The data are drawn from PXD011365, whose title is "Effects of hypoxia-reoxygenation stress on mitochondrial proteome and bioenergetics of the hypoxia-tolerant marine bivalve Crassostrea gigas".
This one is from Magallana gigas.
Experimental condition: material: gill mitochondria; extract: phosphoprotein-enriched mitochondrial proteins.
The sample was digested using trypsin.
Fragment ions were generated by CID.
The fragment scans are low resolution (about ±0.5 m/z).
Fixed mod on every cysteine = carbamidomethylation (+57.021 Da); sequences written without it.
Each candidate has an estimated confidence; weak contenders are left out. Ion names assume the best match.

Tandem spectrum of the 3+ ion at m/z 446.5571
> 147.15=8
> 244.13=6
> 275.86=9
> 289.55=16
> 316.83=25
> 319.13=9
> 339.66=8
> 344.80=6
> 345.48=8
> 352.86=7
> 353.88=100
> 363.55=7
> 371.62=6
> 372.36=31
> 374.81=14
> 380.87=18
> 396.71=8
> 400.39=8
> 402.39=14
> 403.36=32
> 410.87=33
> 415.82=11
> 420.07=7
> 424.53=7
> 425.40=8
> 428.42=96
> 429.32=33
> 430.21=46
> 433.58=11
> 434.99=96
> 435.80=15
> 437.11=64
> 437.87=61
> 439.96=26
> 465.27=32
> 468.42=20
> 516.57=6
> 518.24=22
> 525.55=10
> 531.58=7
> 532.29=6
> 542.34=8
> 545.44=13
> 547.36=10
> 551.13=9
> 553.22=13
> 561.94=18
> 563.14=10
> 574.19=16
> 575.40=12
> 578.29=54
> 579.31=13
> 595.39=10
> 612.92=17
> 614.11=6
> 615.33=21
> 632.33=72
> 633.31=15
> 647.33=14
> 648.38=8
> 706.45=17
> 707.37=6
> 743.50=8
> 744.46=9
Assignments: {"y3 +NNR": 403.36, "y4 +D": 518.24, "y5 +N": 632.33, "y5 2+": 316.83, "y6 2+ +Q": 380.87, "y7 2+ +I": 437.11, "b4": 465.27, "b5 +I": 578.29, "b6 +Q": 706.45, "b6 2+": 353.88, "b7 2+ +N": 410.87, "b8 2+ +D": 468.42, "b9 2+ +N": 525.55, "y5-NH3": 615.33, "b6-H2O 2+": 344.80, "b5 13C": 579.31, "y5 13C": 633.31, "b6 13C": 707.37}
Sequence: N[+0.9840]HIVIQNDNNR
Conf.: 95%
Lower-ranked matches: n/a
Modified residues: deamidation on N1; Chemical formula: C54H88N20O20; Precursor error: +0.8 ppm; Intensity explained: 42%; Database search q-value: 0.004; Observed mass: 1336.649 Da